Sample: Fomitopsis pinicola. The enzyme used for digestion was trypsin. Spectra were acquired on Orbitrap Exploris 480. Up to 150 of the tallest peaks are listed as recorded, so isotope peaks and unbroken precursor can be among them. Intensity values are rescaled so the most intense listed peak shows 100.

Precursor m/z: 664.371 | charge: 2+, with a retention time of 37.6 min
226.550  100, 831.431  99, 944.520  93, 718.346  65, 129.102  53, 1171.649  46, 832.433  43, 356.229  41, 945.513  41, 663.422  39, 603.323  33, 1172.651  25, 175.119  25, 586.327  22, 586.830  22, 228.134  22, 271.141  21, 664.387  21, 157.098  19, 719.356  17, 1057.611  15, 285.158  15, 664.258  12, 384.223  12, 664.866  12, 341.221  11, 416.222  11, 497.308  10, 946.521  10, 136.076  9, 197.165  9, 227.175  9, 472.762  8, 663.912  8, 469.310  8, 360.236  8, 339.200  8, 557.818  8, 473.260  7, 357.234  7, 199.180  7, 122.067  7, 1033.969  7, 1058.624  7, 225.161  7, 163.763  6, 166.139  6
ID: GVGGLLLDNEGKR (prob. 99%)
Molecular formula: C56H98N18O19; Bond coverage: 9 of 12; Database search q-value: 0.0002; Neutral mass: 1326.727 Da; Order not shown by the fragments: G1-V2, N9-E10, G11-K12
Annotation:
* 175.119 = y1
* 360.236 = y3
* 603.323 = y5
* 718.346 = y6
* 831.431 = y7
* 416.222 = y7++
* 944.520 = y8
* 472.762 = y8++
* 1057.611 = y9
* 557.818 = y10++
* 1171.649 = y11
* 586.327 = y11++
* 157.098 = b2
* 271.141 = b4
* 384.223 = b5
* 497.308 = b6
* 129.102 = a2
* 356.229 = a5
* 199.180 = internal LL-CO
* 227.175 = internal LL
* 228.134 = internal GGL
* 341.221 = internal GGLL
* 357.234 = a5 iso1
* 473.260 = y8++ iso1
* 586.830 = y11++ iso1
* 719.356 = y6 iso1
* 832.433 = y7 iso1
* 1058.624 = y9 iso1
* 1172.651 = y11 iso1